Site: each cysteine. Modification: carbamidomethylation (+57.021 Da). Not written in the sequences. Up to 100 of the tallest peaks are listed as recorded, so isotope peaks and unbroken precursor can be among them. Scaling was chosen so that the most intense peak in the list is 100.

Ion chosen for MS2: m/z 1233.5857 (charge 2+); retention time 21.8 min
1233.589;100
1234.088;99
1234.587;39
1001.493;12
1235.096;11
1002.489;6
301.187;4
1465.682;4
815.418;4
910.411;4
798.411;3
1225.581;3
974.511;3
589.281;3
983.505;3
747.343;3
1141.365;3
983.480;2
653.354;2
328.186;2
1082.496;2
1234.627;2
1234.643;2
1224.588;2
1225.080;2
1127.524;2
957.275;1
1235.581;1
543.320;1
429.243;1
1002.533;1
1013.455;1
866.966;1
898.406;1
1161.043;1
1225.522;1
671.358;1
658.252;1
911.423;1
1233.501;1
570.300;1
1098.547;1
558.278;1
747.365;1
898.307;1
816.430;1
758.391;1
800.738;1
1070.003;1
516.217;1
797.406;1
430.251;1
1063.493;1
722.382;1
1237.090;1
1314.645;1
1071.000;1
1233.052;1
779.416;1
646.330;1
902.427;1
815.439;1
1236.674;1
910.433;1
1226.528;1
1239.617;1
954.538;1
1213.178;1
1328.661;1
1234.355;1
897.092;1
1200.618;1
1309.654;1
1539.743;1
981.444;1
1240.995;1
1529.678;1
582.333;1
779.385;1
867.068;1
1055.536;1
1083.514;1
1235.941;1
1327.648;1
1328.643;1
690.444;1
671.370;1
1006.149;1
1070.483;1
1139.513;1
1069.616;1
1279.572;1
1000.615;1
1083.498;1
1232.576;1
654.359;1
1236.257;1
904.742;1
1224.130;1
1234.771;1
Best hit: DVLITESGWPTQGTAYGTCQPGK
Certainty: firm, 99%
Precursor error: +1.4 ppm; Matched intensity: 80%; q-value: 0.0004; Stretches of unproven order: D1-L3, T5-E6, T11-Q12, G17-T18, P21-K23
Peak identities: y3 = 301.19, b3 = 328.19, y4 = 429.24, y5 = 589.28, b6-H2O = 653.35, b6-H2O isotope = 654.36, b6 = 671.36, y7 = 747.34, b7 = 758.39, b8-H2O = 797.41, b8 = 815.42, y17^2 = 898.41, y8 = 910.41, y9 = 981.44, b9-H2O = 983.48, b9 = 1001.49, b9 isotope = 1002.49, y19^2 = 1013.46, y20^2 = 1070.00, y10 = 1082.50, y10 isotope = 1083.50, b10 = 1098.55, y11 = 1139.51, parent-H2O^2 = 1224.59, parent-H2O^2 isotope = 1225.08, parent-H2O^2 2nd isotope = 1225.58, parent^2 = 1233.59, parent^2 isotope = 1234.09, parent^2 2nd isotope = 1234.59, b12-H2O = 1309.65, b12 = 1327.65, b12 isotope = 1328.64, b12 isotope = 1328.66, y14 = 1465.68, b15-NH3 = 1539.74

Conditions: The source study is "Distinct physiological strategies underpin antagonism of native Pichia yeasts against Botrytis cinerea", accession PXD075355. Organisms in this study: Pichia kudriavzevii and Pichia kluyveri. The sample: material: cells from culture; treatment: mono-culture. Peptides were produced with trypsin as the protease. The instrument was timsTOF Pro.